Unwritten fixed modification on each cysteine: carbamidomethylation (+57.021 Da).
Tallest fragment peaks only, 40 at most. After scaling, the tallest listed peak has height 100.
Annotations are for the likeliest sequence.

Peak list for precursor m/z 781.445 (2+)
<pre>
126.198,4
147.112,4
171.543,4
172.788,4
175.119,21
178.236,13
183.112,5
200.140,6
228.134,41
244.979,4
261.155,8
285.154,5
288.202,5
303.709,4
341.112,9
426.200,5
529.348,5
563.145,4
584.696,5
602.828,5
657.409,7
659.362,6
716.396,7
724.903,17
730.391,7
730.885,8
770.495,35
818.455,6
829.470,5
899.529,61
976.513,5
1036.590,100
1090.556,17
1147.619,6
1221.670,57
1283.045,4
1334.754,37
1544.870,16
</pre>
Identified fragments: 175.119 (y1); 288.202 (y2); 529.348 (y4); 657.409 (y5); 770.495 (y6); 899.529 (y7); 1036.590 (y8); 1221.670 (y10); 1334.754 (y11); 724.903 (y12^2+); 228.134 (b2); 1147.619 (y9-NH3); 602.828 (y10-NH3^2+); 659.362 (y11-NH3^2+); 716.396 (y12-NH3^2+); 200.140 (a2); 285.154 (internal NIG)
Assignment: LNIGQHELQQILR - 0.99
Modifications: none | Formula: C68H116N22O20 | Calculated mass: 1560.8736 Da | Backbone bonds with an ion: 10 of 12 | Protein match: DNA-directed RNA polymerase subunit beta (LOC113494851, A0A7E5VLE3) | Location: 408-420 | Protein's organism: Trichoplusia ni | Order not shown by the fragments: G4-Q5, Q10-I11

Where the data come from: The study covers Spodoptera frugiperda and Trichoplusia ni. Recorded for this sample: strain: High Five; material: cells; extract: tryptic peptides, high pH reversed-phase prefractionated; method: MaxQuant Andromeda peak list, HCD FTMS. Proteins were digested with trypsin. Charge deconvolution was applied to those fragments whose charge was readable.